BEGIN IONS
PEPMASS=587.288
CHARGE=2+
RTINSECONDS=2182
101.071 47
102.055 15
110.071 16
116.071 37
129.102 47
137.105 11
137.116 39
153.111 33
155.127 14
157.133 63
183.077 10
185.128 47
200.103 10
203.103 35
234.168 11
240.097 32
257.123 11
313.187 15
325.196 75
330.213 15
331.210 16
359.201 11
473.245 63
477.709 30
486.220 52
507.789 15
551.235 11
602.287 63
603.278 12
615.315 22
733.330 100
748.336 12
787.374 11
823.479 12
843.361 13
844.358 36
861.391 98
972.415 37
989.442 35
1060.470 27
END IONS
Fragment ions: y2+ +PS (203.103) | y3+ +R (359.201) | y4+ +N (473.245) | y5+ +E (602.287) | y6+ +M (733.330) | y7+ +Q (861.391) | y8+ +Q (989.442) | y9+ +A (1060.470) | b2+ +LA (185.128) | b3+ +Q (313.187) | y7-H2O+ (843.361) | y7-NH3+ (844.358) | y8-NH3+ (972.415) | y8-H2O++ (486.220) | a2+ (157.133) | AQ internal (200.103) | QQ internal (257.123) | immonium Q (101.071) | immonium E (102.055)
Putative IDs:
1. LAQQMENRPS [99%]
Modifications: none; Monoisotopic mass: 1172.5608 Da; Bonds covered: 8 of 9; From protein: Chromatin target of PRMT1 protein (CHTOP, Q9Y3Y2)

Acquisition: The origin of the sample is Homo sapiens. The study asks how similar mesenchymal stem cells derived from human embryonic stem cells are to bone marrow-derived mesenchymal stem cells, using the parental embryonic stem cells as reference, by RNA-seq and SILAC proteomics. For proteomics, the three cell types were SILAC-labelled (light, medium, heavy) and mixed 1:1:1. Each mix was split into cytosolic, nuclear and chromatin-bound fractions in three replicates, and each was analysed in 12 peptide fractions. The sample: material: cultured cells; method: SILAC triplex (light, medium, heavy), Q Exactive HCD DDA; mixed cell types: embryonic stem cells, embryonic stem cell-derived MSC, bone marrow-derived MSC; extract: nuclear protein fraction; fraction: 6. The fragments were produced by HCD.